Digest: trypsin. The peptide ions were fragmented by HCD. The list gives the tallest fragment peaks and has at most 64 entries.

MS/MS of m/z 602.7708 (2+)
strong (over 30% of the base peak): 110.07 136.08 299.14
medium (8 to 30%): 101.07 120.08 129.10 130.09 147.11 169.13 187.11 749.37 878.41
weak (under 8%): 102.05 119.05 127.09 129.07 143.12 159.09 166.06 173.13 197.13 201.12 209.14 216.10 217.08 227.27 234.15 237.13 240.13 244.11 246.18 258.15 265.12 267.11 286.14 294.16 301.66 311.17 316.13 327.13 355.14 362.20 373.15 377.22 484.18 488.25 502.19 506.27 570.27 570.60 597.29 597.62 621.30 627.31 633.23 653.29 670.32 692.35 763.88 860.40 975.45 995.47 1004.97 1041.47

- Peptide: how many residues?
  Its length is 9 residues.

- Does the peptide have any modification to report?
  No, none to report.

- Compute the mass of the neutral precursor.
  A neutral mass of 1203.527 Da follows from (m/z − 1.00728) × 2.

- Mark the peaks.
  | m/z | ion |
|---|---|
| 147.11 | y1 +K |
| 246.18 | y2 +V |
| 377.22 | y3 +M |
| 506.27 | y4 +E |
| 692.35 | y5 +W |
| 749.37 | y6 +G |
| 878.41 | y7 +E |
| 1041.47 | y8 +Y |
| 327.13 | b2 +YY |
| 129.10 | y1-H2O |
| 130.09 | y1-NH3 |
| 488.25 | y4-H2O |
| 860.40 | y7-H2O |
| 299.14 | a2 |
| 244.11 | internal GW |
| 316.13 | internal WE |
| 355.14 | internal EGW-H2O |
| 373.15 | internal EGW |
| 502.19 | internal EGWE |
| 102.05 | Imm-E |
| 136.08 | Imm-Y |
| 159.09 | Imm-W |

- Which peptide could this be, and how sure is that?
  YYEGWEMVK (confident)

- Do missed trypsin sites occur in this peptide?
  No.

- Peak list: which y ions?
  y1, y2, y3, y4, y5, y6, y7 and y8.

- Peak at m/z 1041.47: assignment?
  m/z 1041.47, ion y8, the last 8 residues (YEGWEMVK), charge 1+.